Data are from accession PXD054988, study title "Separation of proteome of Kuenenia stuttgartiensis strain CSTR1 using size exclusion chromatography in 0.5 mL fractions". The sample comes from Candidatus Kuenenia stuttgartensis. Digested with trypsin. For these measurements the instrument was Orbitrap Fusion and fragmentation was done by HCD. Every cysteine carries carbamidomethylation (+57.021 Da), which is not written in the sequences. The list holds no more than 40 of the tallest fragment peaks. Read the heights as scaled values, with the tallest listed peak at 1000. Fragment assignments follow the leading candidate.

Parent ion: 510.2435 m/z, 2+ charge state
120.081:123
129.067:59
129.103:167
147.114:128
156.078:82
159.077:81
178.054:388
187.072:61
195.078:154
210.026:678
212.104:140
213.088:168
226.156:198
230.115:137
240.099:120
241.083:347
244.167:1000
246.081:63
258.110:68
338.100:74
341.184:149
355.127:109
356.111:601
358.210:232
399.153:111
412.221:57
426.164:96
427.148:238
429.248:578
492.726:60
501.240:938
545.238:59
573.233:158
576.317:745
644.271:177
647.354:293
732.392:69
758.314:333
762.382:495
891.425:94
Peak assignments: y1+ = 147.114; y2+ = 244.167; y3+ = 358.210; y4+ = 429.248; y5+ = 576.317; y6+ = 647.354; y7+ = 762.382; y8+ = 891.425; b2+ = 258.110; y1-H2O+ = 129.103; y2-H2O+ = 226.156; y3-NH3+ = 341.184; y4-NH3+ = 412.221; b2-H2O+ = 240.099; b2-NH3+ = 241.083; b3-H2O+ = 355.127; b3-NH3+ = 356.111; b4-H2O+ = 426.164; b4-NH3+ = 427.148; b5-H2O+ = 573.233; b6-H2O+ = 644.271; b7-H2O+ = 758.314; a2+ = 230.115; parent-H2O++ = 501.240; int. DA-CO = 159.077; int. DA = 187.072; int. NP = 212.104; imm F = 120.081
Sequence: QEDAFANPK
Chance of being right: 99%
Modified residues: none
Elemental formula: C44H66N12O16
Calculated mass: 1018.4720 Da
Error: +0.5 ppm
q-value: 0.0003
Protein match: Thioredoxin reductase (trxB, Q1PXG5)
Residues: 186-194
Observed mass: 1018.472 Da
Peptide ends: one end was not made by the enzyme
Order not shown by the fragments: none